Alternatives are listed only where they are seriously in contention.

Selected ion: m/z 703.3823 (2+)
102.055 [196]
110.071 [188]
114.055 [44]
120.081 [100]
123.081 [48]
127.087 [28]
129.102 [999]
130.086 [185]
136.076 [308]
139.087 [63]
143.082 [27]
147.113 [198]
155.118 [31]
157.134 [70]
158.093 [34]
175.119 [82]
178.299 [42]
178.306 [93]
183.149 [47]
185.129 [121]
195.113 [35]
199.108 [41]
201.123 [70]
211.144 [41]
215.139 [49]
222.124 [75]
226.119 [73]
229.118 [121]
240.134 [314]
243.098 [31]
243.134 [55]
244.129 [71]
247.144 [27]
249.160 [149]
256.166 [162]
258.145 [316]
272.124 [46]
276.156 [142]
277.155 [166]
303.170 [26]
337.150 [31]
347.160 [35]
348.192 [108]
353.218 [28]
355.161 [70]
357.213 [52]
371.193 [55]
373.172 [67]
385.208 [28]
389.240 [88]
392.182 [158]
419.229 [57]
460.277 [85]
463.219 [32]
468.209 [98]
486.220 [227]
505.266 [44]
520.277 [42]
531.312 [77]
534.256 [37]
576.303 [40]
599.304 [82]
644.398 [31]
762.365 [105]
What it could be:
1. [+42.0106]-AEKDLYIAALEK: very high
Mods: acetylation on the N-terminus
Error: +0.0 ppm
Explained intensity: 60%
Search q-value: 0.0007
Assignments: 102.055 -> imm. E; 114.055 -> b1; 129.102 -> y1-H2O; 130.086 -> y1-NH3; 136.076 -> imm. Y; 147.113 -> y1; 243.098 -> b2; 256.166 -> int(IAA); 258.145 -> y2-H2O; 276.156 -> y2; 348.192 -> int(YIA); 357.213 -> int(KDL); 371.193 -> b3; 373.172 -> b6-NH3(2+); 385.208 -> int(AALE); 389.240 -> y3; 392.182 -> int(DLY); 419.229 -> int(YIAA); 460.277 -> y4; 468.209 -> b4-H2O; 486.220 -> b4; 505.266 -> int(DLYI); 520.277 -> int(KDLY); 531.312 -> y5; 599.304 -> b5; 644.398 -> y6; 762.365 -> b6

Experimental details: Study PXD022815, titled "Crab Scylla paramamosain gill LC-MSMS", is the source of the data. The sample analysed here came from Scylla paramamosain. Digestion of the proteins employed trypsin. The spectra come from Orbitrap Fusion Lumos, and fragmentation was by HCD.